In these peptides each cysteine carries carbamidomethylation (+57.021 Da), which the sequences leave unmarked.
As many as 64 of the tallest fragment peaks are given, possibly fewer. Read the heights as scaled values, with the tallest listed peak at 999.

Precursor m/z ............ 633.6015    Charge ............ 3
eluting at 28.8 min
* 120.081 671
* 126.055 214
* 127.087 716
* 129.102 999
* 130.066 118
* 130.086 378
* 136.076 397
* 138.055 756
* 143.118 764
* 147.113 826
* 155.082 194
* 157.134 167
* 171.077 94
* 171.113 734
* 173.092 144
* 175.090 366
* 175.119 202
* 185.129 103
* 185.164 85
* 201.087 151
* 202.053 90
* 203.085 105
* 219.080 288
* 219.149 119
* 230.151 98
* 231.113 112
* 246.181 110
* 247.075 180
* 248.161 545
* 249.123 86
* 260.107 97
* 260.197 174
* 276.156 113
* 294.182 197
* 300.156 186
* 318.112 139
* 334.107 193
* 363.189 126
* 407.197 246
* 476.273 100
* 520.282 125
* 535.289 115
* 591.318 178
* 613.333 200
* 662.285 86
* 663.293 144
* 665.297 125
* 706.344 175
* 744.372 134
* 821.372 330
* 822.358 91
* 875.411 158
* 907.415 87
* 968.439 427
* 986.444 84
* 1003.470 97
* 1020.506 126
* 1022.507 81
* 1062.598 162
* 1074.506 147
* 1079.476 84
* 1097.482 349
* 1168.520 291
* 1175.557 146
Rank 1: AM[Oxidation]DMMQTAQMMHIDTK (0.75); alternatively AMDMM[Oxidation]QTAQMMHIDTK (0.10); alternatively AMDM[Oxidation]MQTAQMMHIDTK (0.10)
The fragments leave the site open.
Peak identities for the leading candidate: 129.102 -> y1-H2O, 130.086 -> y1-NH3, 147.113 -> y1, 155.082 -> b2-CH4SO, 173.092 -> y3-H2O++, 219.080 -> b2, 230.151 -> y2-H2O, 248.161 -> y2, 334.107 -> b3, 363.189 -> y3, 476.273 -> y4, 613.333 -> y5, 744.372 -> y6, 875.411 -> y7, 986.444 -> y8-NH3, 1003.470 -> y8, 1074.506 -> y9, 1175.557 -> y10
Likely co-fragmented peptide: VAEFDDALMEK [z=2] - 171.113 -> b2, 276.156 -> y2, 300.156 -> b3, 407.197 -> y3, 520.282 -> y4, 591.318 -> y5, 706.344 -> y6, 821.372 -> y7, 968.439 -> y8, 1097.482 -> y9, 1168.520 -> y10

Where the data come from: The proteins had been digested by trypsin. Instrument: Q Exactive HF; fragmentation: HCD.